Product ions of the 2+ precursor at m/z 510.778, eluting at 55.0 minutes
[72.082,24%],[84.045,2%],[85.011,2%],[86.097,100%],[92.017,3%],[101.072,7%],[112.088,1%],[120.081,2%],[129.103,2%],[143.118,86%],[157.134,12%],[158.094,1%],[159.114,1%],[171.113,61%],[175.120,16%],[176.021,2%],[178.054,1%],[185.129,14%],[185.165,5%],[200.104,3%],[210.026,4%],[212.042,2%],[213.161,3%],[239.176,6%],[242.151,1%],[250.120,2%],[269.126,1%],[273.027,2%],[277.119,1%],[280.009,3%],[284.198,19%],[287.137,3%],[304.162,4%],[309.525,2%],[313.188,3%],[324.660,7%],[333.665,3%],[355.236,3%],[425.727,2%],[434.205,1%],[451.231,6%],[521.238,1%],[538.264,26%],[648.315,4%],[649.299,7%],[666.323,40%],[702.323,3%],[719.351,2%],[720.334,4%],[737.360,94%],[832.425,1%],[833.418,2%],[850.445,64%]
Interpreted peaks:
Imm-L/I 86.097
y6 737.360
a2 143.118
y7 850.445
b2 171.113
y5 666.323
y4 538.264
Imm-V 72.082
b3 284.198
y1 175.120
int(IA) 185.129
int(IA-CO) 157.134
y5-NH3 649.299
y5-H2O++ 324.660
Imm-Q 101.072
y3 451.231
int(VI-CO) 185.165
y5-H2O 648.315
y6-NH3 720.334
y2 304.162
b4 355.236
int(AQ) 200.104
int(IAQ) 313.188
y2-NH3 287.137
y5++ 333.665
int(VI) 213.161
y7-NH3 833.418
Imm-F 120.081
y7++ 425.727
y6-H2O 719.351
Imm-E-H2O 84.045
y4-NH3 521.238
y1-NH3 158.094
y3-NH3 434.205
int(FE) 277.119
Imm-R-NH3 112.088
Candidate: AVIAQSFER
Reliability: firm
Modifications: none; Monoisotopic mass: 1019.5400 Da; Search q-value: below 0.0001; Neutral mass: 1019.541 Da; Order not fixed by the main ion series: A1-V2

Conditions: The peptides result from digestion with trypsin. Instrument: Q Exactive.